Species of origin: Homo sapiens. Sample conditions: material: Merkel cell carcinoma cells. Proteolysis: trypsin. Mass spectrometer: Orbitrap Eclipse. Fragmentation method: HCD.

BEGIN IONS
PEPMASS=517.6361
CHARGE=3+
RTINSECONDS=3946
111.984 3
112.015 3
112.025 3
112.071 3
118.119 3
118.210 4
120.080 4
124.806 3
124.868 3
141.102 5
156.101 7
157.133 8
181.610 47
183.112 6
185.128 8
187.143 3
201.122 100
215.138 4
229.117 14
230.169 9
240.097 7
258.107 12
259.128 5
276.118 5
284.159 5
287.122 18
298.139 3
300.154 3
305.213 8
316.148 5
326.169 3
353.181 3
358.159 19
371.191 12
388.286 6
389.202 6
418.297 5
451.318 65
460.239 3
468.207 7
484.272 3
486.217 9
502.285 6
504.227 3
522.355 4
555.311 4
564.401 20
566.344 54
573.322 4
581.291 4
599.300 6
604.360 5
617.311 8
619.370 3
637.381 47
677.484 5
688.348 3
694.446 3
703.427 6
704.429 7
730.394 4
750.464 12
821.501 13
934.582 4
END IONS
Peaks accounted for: 157.13 internal-IA-CO, 185.13 internal-IA, 187.14 internal-TL-CO, 201.12 a(2), 215.14 internal-TL, 229.12 b(2), 258.11 internal-SST-H2O, 276.12 internal-SST, 298.14 b(3)-H2O, 300.15 internal-LAD, 305.21 intact tag, 316.15 b(3), 371.19 internal-ALAD, 389.20 internal-ISST, 451.32 y(1), 486.22 b(5)-H2O, 504.23 b(5), 566.34 y(2), 599.30 b(6)-H2O, 617.31 b(6), 619.37 y(3)-H2O, 637.38 y(3), 730.39 b(7), 750.46 y(4), 821.50 y(5), 934.58 y(6)
Ranking:
1) DISSTLIALADK[TMTpro] (secure)
Modifications: a TMTpro tag on K12
Calculated mass: 1549.8888 Da
Backbone bonds with an ion: 9 of 11
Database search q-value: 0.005
Neutral mass: 1549.886 Da
Stretches of unproven order: D1-I2, S4-T5